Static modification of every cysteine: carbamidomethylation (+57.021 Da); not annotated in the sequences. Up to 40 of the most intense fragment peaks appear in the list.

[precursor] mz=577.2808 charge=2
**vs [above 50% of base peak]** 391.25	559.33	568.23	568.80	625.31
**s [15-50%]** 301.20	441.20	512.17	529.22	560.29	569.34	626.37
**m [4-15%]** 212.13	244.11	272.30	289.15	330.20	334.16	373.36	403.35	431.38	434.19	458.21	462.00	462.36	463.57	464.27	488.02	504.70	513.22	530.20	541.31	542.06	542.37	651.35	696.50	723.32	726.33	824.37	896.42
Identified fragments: {"y(3)": 431.38, "b(4)-NH3": 441.20, "b(4)": 458.21, "b(5)-NH3": 512.17, "b(5)-NH3 isotope": 513.22, "b(5)": 529.22, "b(5) isotope": 530.20, "precursor-H2O^2+": 568.23, "y(5)": 625.31, "y(6)": 696.50, "b(7)": 723.32, "y(8)": 896.42}
Candidates, best first: {"QEEAAPPQQR": "99%"}
Formula: C47H76N16O18; Calculated mass: 1152.5523 Da; Error: -4.6 ppm; Explained intensity: 37%; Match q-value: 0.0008; Protein: Uncharacterized protein (AB1Y20_011039, A0AB34IN68); Position in protein: 219-228; Precursor neutral mass: 1152.547 Da; Stretches of unproven order: Q1-E2, E3-A4, Q8-R10

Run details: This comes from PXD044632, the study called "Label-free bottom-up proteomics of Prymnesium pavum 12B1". The sample comes from Prymnesium parvum. Recorded for this sample: strain: 12B1; material: lyophilized cell pellet; extract: tryptic peptides (urea/SDS lysate). The enzyme used for digestion was trypsin. The instrument was Orbitrap Fusion, and the fragmentation method was CID. The fragment scans are low resolution (about ±0.5 m/z).